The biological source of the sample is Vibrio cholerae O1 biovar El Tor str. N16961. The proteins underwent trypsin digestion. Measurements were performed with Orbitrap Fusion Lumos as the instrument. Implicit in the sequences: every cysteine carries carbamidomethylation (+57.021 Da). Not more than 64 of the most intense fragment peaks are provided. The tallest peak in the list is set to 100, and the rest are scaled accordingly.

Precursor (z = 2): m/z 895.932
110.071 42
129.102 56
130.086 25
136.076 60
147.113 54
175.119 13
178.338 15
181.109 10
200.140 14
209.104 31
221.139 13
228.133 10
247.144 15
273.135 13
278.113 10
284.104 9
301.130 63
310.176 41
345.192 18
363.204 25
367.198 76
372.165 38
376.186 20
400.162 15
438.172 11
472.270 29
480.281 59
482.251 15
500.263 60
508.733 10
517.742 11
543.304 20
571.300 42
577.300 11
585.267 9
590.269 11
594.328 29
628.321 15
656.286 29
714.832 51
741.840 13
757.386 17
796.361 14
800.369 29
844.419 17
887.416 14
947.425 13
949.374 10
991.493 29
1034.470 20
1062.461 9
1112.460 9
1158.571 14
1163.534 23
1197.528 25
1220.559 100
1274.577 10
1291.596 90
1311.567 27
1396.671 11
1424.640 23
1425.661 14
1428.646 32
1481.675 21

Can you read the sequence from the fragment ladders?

Precursor at m/z 895.932 and 2+, hence neutral mass 1789.849 Da.

y-ion ladder, read starting at the C-terminus, from H2O plus a proton (19.018):
y1 147.113: +128.095 = K
y2 310.176: +163.063 = Y
y3 367.198: +57.022 = G
y4 480.281: +113.083 = L/I
y5 594.328: +114.047 = N
y6 757.386: +163.058 = Y
y7 844.419: +87.033 = S
y8 991.493: +147.074 = F
y10 1163.534: +172.041 = a gap consistent with D + G
y11 1220.559: +57.025 = G
y12 1291.596: +71.037 = A
y13 1428.646: +137.050 = H
MH+ - last y ion: 362.21 = an unread stretch

With a proton (1.007) as the starting point, the b ladder from the N-terminus reads:
b2 200.140: +199.133 = a gap consistent with A + K
b3 363.204: +163.064 = Y
b4 500.263: +137.059 = H
b5 571.300: +71.037 = A
b6 628.321: +57.021 = G
b8 800.369: +172.048 = a gap consistent with D + G
b9 947.425: +147.056 = F
b10 1034.470: +87.045 = S
b11 1197.528: +163.058 = Y
b12 1311.567: +114.039 = N
b13 1424.640: +113.073 = L/I
b14 1481.675: +57.035 = G
Remainder from the last b ion to MH+ minus water: 291.17 = a gap consistent with K + Y

The steps fix (199.133 Da)YHAG(172.048 Da)FSYNLGYK, where a mass stands for residues that they leave open. Each L may be isoleucine.

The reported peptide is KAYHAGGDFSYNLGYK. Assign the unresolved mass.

199.133 Da is KA, whose residues add up to 199.132.
172.048 Da is GD, whose residues add up to 172.048.
The peptide's calculated mass is 1789.842 Da.

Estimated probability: 99%
Annotated peaks: 147.11 = y1, 310.18 = y2, 367.20 = y3, 480.28 = y4, 594.33 = y5, 757.39 = y6, 844.42 = y7, 991.49 = y8, 1163.53 = y10, 1220.56 = y11, 1291.60 = y12, 1428.65 = y13, 714.83 = y13^2+, 796.36 = y14^2+, 200.14 = b2, 363.20 = b3, 500.26 = b4, 571.30 = b5, 628.32 = b6, 800.37 = b8, 947.43 = b9, 1034.47 = b10, 517.74 = b10^2+, 1197.53 = b11, 1311.57 = b12, 656.29 = b12^2+, 1424.64 = b13, 1481.68 = b14, 129.10 = y1-H2O, 130.09 = y1-NH3, 577.30 = y5-NH3, 1274.58 = y12-NH3, 345.19 = b3-H2O, 482.25 = b4-H2O, 508.73 = b10-H2O^2+, 590.27 = b11-H2O^2+, 472.27 = a4, 543.30 = a5, 1396.67 = a13, 887.42 = prec-NH3^2+, 181.11 = internal-HA-CO, 209.10 = internal-HA, 228.13 = internal-NL, 273.14 = internal-YH-CO, 278.11 = internal-YN, 301.13 = internal-YH, 372.17 = internal-AYH, 110.07 = immonium H, 136.08 = immonium Y